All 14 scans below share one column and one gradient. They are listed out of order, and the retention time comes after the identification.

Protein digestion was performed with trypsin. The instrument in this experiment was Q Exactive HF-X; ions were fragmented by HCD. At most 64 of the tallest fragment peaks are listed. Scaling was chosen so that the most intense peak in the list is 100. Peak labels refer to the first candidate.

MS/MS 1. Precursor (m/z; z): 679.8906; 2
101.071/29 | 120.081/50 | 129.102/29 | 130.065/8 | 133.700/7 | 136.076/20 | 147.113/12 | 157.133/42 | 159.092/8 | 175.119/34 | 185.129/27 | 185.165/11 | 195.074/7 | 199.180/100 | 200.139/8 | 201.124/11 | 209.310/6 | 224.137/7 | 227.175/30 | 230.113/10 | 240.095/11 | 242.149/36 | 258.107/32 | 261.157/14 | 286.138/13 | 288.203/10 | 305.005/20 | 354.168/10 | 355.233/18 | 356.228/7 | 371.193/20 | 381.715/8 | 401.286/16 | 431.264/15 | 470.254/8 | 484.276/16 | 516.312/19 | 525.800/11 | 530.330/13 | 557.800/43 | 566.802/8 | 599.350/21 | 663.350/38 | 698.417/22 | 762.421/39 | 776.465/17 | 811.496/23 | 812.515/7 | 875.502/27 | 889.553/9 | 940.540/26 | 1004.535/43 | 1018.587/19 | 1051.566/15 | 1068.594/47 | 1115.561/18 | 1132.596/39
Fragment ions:
175.119 y1
288.203 y2
401.286 y3
516.312 y4
663.350 y5
762.421 y6
381.715 y6++
875.502 y7
1004.535 y8
1132.596 y9
566.802 y9++
227.175 b2
355.233 b3
484.276 b4
599.350 y5-CH4SO
698.417 y6-CH4SO
940.540 y8-CH4SO
1115.561 y9-NH3
557.800 y9-H2O++
199.180 a2
230.113 int. QE-CO
240.095 int. QE-H2O
242.149 int. IQ
258.107 int. QE
371.193 int. IQE
101.071 imm. Q
Leading candidate: IIQELVM(+15.99)DILR (99%)
Eluted at 90.7 min

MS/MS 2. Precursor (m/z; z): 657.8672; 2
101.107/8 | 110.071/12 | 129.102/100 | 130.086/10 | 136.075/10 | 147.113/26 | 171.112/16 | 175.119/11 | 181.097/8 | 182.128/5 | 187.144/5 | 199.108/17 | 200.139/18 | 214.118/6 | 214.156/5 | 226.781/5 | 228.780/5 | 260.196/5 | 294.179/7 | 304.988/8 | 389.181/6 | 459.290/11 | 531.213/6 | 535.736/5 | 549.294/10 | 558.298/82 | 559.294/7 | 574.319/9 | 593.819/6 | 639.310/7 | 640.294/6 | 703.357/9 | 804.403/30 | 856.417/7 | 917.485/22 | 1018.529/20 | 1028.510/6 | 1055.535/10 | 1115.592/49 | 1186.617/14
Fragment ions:
147.113 y1
260.196 y2
459.290 y4
574.319 y5
703.357 y6
804.403 y7
917.485 y8
1018.529 y9
1115.592 y10
558.298 y10++
1186.617 y11
593.819 y11++
200.139 b2
1055.535 b10
129.102 y1-H2O
130.086 y1-NH3
549.294 y10-H2O++
182.128 b2-H2O
101.107 a1
171.112 int. PT-CO
181.097 int. PT-H2O
199.108 int. PT
Leading candidate: KAPTITEDQAIK (99%)
Eluted at 37.4 min

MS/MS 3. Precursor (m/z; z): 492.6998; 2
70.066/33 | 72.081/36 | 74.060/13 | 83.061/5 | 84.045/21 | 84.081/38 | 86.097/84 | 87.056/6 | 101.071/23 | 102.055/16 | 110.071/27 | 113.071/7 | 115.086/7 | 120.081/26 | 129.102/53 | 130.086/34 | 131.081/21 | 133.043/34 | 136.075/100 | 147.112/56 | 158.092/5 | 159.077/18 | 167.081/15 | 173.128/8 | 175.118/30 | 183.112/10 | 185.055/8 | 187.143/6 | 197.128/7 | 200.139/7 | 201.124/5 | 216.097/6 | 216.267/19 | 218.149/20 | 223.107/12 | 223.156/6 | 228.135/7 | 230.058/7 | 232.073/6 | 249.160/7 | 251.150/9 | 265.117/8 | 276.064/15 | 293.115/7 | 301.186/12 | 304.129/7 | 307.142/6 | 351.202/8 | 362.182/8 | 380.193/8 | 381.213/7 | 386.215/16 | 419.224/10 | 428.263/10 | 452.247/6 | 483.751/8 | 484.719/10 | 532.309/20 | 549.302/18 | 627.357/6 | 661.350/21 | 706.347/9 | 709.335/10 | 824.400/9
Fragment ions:
147.112 y1
351.202 y3
452.247 y4
549.302 y5
709.335 y6
276.064 b2
129.102 y1-H2O
130.086 y1-NH3
133.043 a1
70.066 imm. P
74.060 imm. T
84.081 imm. K-NH3
120.081 imm. F
Leading candidate: C(+57.02)DC(+57.02)PTGFK (99%)
Eluted at 29.6 min

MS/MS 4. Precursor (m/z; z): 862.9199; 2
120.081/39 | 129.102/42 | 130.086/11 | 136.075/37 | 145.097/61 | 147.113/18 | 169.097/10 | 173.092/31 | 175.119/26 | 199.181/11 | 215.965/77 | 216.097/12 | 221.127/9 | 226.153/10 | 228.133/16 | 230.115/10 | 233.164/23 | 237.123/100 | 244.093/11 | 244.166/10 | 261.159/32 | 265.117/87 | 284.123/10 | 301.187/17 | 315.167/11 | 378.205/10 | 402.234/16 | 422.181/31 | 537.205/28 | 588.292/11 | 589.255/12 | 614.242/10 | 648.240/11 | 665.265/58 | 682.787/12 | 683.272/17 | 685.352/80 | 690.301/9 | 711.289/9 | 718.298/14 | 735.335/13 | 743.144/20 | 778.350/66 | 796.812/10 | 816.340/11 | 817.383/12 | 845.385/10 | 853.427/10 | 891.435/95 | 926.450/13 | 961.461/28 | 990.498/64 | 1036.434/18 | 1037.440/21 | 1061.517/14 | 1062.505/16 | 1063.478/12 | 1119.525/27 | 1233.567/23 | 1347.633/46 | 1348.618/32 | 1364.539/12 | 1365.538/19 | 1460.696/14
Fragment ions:
175.119 y1
422.181 y3
537.205 y4
665.265 y5
778.350 y6
891.435 y7
990.498 y8
1119.525 y9
1233.567 y10
1347.633 y11
1460.696 y12
265.117 b2
378.205 b3
735.335 b6
648.240 y5-NH3
589.255 b5-NH3
718.298 b6-NH3
817.383 b7-NH3
237.123 a2
216.097 int. NE-CO
228.133 int. IN
244.093 int. NE
136.075 imm. Y
Leading candidate: TYINNEVLIQDSC(+57.02)R (99%)
Eluted at 57.0 min

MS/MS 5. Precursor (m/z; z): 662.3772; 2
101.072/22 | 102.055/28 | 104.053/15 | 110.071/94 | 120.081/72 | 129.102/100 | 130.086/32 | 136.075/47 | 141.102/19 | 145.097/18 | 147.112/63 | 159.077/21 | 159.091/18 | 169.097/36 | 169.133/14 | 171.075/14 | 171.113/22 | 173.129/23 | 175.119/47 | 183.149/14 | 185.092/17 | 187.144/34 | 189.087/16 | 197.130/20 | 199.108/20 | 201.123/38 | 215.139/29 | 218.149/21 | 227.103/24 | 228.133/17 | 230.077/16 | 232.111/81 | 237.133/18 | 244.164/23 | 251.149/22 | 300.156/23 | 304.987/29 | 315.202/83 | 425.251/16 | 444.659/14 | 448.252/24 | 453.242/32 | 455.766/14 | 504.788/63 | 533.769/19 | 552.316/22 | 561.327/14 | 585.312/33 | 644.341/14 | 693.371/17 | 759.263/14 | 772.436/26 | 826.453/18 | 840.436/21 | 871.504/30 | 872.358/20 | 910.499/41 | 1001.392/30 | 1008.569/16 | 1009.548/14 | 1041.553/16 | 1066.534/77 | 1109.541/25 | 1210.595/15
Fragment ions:
147.112 y1
218.149 y2
315.202 y3
772.436 y7
871.504 y8
1008.569 y9
504.788 y9++
561.327 y10++
453.242 b4
552.316 b5
1009.548 b9
129.102 y1-H2O
130.086 y1-NH3
201.123 y2-NH3
185.092 b2-H2O
425.251 a4
104.053 imm. M
110.071 imm. H
Leading candidate: TTLHVMINVPAK (99%)
Eluted at 58.2 min

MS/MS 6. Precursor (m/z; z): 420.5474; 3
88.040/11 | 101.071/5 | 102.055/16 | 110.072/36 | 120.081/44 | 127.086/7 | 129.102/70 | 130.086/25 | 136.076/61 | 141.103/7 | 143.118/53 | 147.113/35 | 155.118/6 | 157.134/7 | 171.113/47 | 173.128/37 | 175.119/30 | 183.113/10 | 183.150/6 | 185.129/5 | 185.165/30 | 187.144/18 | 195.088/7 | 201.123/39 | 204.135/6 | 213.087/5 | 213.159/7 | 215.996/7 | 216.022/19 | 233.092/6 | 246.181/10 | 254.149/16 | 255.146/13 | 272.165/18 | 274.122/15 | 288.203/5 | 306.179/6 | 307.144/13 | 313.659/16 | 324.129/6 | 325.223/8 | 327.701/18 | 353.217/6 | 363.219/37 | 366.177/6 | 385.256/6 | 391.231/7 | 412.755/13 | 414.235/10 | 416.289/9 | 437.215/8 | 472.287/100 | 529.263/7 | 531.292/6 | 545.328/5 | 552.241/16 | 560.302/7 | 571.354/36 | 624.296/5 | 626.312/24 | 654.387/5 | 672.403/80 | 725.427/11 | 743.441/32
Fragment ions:
147.113 y1
246.181 y2
173.128 y3++
416.289 y4
545.328 y5
195.088 b2
324.129 b3
437.215 b4
552.241 b5
129.102 y1-H2O
130.086 y1-NH3
88.040 imm. D
102.055 imm. E
110.072 imm. H
136.076 imm. Y
Leading candidate: HGEIDYEAVVK (99%)
Eluted at 46.3 min

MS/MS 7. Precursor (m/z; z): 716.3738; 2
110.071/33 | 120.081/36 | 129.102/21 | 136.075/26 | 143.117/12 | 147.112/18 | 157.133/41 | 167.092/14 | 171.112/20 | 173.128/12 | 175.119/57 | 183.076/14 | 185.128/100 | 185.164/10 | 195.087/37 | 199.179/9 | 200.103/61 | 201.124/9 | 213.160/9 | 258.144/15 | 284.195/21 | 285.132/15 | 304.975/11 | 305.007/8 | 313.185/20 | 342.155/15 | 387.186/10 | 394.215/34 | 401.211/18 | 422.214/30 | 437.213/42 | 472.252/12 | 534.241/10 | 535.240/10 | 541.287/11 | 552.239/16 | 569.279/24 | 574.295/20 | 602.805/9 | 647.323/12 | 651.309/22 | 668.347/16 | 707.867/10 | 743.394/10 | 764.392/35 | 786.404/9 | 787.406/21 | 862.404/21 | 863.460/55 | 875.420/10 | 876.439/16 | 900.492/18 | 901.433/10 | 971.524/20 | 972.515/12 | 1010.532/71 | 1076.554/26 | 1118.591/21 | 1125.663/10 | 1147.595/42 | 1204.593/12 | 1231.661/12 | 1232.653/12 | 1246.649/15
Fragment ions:
175.119 y1
437.213 y3
552.239 y4
651.309 y5
764.392 y6
863.460 y7
1010.532 y8
1147.595 y9
574.295 y9++
1204.593 y10
602.805 y10++
422.214 b5
569.279 b6
668.347 b7
394.215 a5
541.287 a6
707.867 precursor-NH3++
342.155 int. GHF
110.071 imm. H
120.081 imm. F
Leading candidate: AGVGHFVLVDFDR (99%)
Eluted at 71.8 min

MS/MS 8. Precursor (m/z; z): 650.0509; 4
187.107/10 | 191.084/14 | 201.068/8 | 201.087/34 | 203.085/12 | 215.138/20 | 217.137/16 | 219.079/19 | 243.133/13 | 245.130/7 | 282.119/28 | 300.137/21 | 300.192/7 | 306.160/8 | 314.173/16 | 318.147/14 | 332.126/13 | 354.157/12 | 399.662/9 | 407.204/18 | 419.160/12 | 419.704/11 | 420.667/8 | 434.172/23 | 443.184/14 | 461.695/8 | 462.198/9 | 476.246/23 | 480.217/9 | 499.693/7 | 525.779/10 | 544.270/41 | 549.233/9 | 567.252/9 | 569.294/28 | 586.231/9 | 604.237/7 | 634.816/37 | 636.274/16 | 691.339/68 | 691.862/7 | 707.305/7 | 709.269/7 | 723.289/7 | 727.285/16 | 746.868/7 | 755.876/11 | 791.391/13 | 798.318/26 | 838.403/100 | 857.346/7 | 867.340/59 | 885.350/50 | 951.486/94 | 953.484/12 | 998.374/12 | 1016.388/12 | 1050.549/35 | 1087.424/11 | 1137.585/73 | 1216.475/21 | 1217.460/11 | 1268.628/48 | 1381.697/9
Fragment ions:
306.160 y2
407.204 y3
544.270 y4
691.339 y5
838.403 y6
419.704 y6++
951.486 y7
476.246 y7++
1050.549 y8
525.779 y8++
1137.585 y9
569.294 y9++
1268.628 y10
634.816 y10++
1381.697 y11
755.876 y12++
791.391 y13++
282.119 b3
480.217 b5
567.252 b6
727.285 b7
798.318 b8
399.662 b8++
885.350 b9
443.184 b9++
1016.388 b10
1087.424 b11
1216.475 b12
746.868 y12-H2O++
549.233 b6-H2O
709.269 b7-H2O
867.340 b9-H2O
434.172 b9-H2O++
998.374 b10-H2O
499.693 b10-H2O++
187.107 int. SV
191.084 int. SM-CO
201.068 int. SM-H2O
201.087 int. AE
203.085 int. MA
215.138 int. EI-CO
217.137 int. IM-CO
219.079 int. SM
243.133 int. EI
245.130 int. IM
300.137 int. MSV-H2O
300.192 int. SVL
314.173 int. AEI
318.147 int. MSV
332.126 int. MAE
419.160 int. SMAE
604.237 int. PTSC(+57.02)AS
Leading candidate: SGHPTSC(+57.02)ASMAEIMSVLFFHTMR (99%)
Eluted at 94.5 min

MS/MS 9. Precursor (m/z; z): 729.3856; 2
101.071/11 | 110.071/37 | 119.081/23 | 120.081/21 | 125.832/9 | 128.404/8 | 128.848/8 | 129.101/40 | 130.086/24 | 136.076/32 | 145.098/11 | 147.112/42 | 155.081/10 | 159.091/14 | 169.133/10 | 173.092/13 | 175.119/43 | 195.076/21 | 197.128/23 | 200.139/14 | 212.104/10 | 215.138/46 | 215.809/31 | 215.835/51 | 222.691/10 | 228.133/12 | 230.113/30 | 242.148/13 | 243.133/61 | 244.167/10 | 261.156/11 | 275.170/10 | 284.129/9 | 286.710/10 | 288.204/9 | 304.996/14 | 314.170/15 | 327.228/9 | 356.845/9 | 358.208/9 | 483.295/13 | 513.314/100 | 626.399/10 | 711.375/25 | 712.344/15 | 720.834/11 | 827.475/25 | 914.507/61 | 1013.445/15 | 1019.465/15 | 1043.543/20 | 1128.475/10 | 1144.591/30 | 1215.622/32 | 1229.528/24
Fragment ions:
175.119 y1
513.314 y4
626.399 y5
827.475 y7
914.507 y8
1043.543 y9
1144.591 y10
1215.622 y11
243.133 b2
314.170 b3
215.138 a2
101.071 imm. Q
Leading candidate: LEATESSNIPLQR (99%)
Eluted at 47.4 min

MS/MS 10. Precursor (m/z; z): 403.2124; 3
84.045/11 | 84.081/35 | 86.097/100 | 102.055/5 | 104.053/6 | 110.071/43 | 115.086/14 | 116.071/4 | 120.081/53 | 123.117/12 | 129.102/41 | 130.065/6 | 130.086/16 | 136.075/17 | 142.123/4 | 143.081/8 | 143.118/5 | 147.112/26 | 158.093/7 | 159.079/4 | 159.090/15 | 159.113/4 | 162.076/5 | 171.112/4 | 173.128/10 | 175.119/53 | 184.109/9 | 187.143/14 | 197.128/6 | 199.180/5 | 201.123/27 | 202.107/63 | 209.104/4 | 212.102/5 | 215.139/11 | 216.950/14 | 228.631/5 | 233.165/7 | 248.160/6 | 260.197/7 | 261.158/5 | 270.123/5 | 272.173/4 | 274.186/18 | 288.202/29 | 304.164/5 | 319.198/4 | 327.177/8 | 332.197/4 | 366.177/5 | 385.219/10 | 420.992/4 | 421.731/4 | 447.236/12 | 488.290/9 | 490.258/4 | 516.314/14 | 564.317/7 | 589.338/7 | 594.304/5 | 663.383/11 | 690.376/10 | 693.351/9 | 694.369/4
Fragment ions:
147.112 y1
248.160 y2
319.198 y3
228.631 y4++
421.731 y7++
490.258 y8++
327.177 y8+++
366.177 b3
129.102 y1-H2O
130.086 y1-NH3
116.071 y2-NH3++
201.123 a2
84.081 imm. K-NH3
86.097 imm. L/I
110.071 imm. H
159.090 imm. W
Leading candidate: DLHWSLHATK (99%)
Eluted at 46.7 min

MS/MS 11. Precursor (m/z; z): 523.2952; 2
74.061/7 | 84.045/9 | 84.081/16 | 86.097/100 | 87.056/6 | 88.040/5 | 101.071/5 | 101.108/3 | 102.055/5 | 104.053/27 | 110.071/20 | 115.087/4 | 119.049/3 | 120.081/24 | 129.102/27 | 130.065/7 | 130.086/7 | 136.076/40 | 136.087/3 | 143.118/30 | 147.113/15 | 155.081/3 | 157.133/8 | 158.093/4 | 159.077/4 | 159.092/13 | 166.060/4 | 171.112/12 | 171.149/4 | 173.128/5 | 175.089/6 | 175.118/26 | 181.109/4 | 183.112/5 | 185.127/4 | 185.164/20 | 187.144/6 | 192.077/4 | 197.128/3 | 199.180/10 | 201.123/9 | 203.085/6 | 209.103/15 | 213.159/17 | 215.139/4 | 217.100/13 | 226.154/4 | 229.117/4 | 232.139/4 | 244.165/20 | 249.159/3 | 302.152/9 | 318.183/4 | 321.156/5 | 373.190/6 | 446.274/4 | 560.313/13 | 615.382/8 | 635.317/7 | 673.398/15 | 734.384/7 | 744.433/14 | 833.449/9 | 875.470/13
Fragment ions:
175.118 y1
232.139 y2
446.274 y4
560.313 y5
673.398 y6
744.433 y7
875.470 y8
171.112 b2
302.152 b3
373.190 b4
158.093 y1-NH3
143.118 a2
74.061 imm. T
86.097 imm. L/I
87.056 imm. N
104.053 imm. M
Leading candidate: GIMAINTLGR (99%)
Eluted at 60.2 min

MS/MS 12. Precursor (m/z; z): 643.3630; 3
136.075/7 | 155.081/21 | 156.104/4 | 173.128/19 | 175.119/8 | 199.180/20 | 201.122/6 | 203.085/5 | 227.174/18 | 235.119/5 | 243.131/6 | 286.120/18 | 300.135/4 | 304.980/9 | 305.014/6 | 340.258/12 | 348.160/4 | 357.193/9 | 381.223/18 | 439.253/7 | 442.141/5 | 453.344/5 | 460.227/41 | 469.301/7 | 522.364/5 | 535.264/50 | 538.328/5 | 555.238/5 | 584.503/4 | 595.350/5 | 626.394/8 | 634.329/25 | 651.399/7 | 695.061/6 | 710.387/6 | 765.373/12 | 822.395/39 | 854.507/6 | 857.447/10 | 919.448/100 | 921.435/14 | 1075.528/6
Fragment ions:
175.119 y1
535.264 y5
634.329 y6
765.373 y7
822.395 y8
919.448 y9
460.227 y9++
1075.528 y11
227.174 b2
340.258 b3
453.344 b4
199.180 a2
155.081 int. PG
173.128 int. TV-CO
201.122 int. TV
203.085 int. AM
243.131 int. LE
286.120 int. PGM
469.301 int. ILLE
Leading candidate: IILLETVAGVPGMVGAMTR (99%)
Eluted at 93.9 min

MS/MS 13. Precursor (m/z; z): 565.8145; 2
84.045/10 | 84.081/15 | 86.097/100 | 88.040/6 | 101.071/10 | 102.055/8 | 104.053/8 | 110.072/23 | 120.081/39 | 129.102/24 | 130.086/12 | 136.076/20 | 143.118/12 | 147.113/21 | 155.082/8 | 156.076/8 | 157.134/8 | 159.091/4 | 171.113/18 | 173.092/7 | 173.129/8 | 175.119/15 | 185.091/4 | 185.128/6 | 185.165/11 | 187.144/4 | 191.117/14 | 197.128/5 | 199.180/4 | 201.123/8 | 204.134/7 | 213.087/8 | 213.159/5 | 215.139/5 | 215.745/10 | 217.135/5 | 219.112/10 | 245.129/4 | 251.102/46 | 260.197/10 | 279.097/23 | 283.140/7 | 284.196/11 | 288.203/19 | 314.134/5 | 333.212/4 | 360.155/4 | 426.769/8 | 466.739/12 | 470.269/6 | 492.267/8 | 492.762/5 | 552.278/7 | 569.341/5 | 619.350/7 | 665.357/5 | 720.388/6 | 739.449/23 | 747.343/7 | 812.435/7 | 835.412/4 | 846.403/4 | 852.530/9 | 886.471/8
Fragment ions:
147.113 y1
333.212 y3
470.269 y4
569.341 y5
739.449 y7
852.530 y8
426.769 y8++
279.097 b2
492.762 b9++
129.102 y1-H2O
130.086 y1-NH3
88.040 a1
251.102 a2
143.118 int. LG-CO
171.113 int. LG
185.165 int. LV-CO
213.159 int. LV
284.196 int. LGL
84.081 imm. K-NH3
86.097 imm. L/I
110.072 imm. H
136.076 imm. Y
Leading candidate: DYLGLVHSVK (99%)
Eluted at 57.6 min

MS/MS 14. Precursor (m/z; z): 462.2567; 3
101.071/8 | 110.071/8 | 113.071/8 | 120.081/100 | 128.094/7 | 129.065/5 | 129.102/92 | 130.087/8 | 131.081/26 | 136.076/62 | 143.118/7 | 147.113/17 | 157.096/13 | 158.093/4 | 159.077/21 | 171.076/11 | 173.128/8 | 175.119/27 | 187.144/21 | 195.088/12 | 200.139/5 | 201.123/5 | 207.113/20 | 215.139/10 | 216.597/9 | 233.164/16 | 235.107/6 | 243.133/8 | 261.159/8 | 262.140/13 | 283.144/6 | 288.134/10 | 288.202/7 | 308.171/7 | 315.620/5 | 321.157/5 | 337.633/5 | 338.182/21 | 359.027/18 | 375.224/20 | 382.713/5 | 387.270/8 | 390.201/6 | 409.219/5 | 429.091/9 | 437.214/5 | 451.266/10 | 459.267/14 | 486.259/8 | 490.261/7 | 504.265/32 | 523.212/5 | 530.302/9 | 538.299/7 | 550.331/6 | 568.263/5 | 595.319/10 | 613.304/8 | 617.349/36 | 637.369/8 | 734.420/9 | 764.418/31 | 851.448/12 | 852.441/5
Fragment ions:
175.119 y1
288.202 y2
387.270 y3
550.331 y4
637.369 y5
734.420 y6
215.139 b2
409.219 b4
158.093 y1-NH3
187.144 a2
110.071 imm. H
136.076 imm. Y
Leading candidate: TIGHLEPSYVIR (99%)
Eluted at 55.3 min